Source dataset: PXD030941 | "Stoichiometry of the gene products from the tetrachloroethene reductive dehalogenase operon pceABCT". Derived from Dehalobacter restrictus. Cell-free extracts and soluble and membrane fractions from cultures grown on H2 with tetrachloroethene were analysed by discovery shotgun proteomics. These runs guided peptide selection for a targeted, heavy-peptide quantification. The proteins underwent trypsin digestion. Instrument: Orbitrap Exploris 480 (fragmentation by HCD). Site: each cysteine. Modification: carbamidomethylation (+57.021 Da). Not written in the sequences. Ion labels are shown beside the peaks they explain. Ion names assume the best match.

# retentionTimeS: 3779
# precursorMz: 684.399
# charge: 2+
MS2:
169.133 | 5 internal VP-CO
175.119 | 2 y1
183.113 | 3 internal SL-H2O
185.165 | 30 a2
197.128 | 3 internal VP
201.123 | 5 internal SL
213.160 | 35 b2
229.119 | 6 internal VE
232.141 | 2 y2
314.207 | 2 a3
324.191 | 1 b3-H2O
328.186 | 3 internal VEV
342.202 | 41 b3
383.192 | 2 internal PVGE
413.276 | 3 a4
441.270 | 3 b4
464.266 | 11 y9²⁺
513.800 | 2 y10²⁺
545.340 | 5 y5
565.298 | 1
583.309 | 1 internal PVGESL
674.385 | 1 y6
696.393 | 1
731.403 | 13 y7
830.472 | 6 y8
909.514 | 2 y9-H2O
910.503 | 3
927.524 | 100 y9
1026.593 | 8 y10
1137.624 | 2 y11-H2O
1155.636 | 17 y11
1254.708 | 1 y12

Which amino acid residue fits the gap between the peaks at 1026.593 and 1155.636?
They sit 129.043 apart, and that matches glutamate (E) (residue mass 129.043).

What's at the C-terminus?
R (arginine).

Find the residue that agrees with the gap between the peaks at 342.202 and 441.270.
Taking the difference yields 99.068, in agreement with valine (V), residue mass 99.068.

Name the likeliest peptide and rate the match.
IVEVPVGESLIGR (99%)

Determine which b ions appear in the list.
b2, b3 and b4.

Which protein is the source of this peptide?
ATP synthase subunit alpha (atpA, A0A857DK31), residues 94 to 106.